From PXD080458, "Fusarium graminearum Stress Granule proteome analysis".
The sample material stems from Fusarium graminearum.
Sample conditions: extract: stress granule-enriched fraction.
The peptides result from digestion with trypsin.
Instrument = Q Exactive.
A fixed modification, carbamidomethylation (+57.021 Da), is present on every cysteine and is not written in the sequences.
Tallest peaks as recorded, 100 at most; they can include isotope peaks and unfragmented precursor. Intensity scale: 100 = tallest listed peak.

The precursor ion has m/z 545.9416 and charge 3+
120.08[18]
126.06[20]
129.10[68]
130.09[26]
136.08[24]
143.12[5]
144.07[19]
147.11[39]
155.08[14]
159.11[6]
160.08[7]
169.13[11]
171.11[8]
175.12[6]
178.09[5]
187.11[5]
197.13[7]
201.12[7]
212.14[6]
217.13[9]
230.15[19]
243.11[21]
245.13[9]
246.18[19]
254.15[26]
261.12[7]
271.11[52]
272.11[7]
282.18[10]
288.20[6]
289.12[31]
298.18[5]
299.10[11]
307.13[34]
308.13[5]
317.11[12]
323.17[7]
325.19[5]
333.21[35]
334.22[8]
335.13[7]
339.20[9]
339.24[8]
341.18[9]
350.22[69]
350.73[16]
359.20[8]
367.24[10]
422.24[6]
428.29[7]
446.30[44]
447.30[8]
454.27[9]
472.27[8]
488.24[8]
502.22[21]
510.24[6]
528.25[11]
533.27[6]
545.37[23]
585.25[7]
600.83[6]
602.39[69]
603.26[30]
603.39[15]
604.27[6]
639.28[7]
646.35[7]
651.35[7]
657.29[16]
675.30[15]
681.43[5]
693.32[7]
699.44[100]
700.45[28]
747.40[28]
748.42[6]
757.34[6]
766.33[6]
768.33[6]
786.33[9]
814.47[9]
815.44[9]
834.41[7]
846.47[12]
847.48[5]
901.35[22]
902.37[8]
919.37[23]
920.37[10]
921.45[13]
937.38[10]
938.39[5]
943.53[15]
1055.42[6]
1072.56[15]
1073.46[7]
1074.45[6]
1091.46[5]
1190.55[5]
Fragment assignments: 147.11 [y1 +K]; 246.18 [y2 +V]; 333.21 [y3 +S]; 446.30 [y4 +L]; 602.39 [y6 +GV]; 699.44 [y7 +P]; 350.22 [y7++]; 814.47 [y8 +D]; 472.27 [y9++ +E]; 1072.56 [y10 +E]; 600.83 [y11++ +K]; 651.35 [y12++ +T]; 335.13 [b2 +[Acetyl]-EY]; 693.32 [b5 +TKE]; 937.38 [b7 +ED]; 1091.46 [b9 +PG]; 129.10 [y1-H2O]; 130.09 [y1-NH3]; 428.29 [y4-H2O]; 681.43 [y7-H2O]; 317.11 [b2-H2O]; 675.30 [b5-H2O]; 919.37 [b7-H2O]; 144.07 [a1]; 307.13 [a2]; 155.08 [PG internal]; 159.11 [SV-CO internal]; 187.11 [SV internal]; 201.12 [LS internal]; 212.14 [TK-H2O internal]; 230.15 [TK internal]; 254.15 [PGV internal]; 341.18 [TKE-H2O internal]; 359.20 [TKE internal]; 367.24 [PGVL internal]; 454.27 [PGVLS internal]; 488.24 [TKEE internal]; 502.22 [KEED internal]; 136.08 [imm(Y)]; 308.13 [a2 isotope]; 334.22 [y3 isotope]; 350.73 [y7++ isotope]; 447.30 [y4 isotope]; 603.39 [y6 isotope]; 700.45 [y7 isotope]; 920.37 [b7-H2O isotope]; 938.39 [b7 isotope]
First choice: [Acetyl]-EYTKEEDPGVLSVK
Posterior probability: 80%
Alternatives: nothing close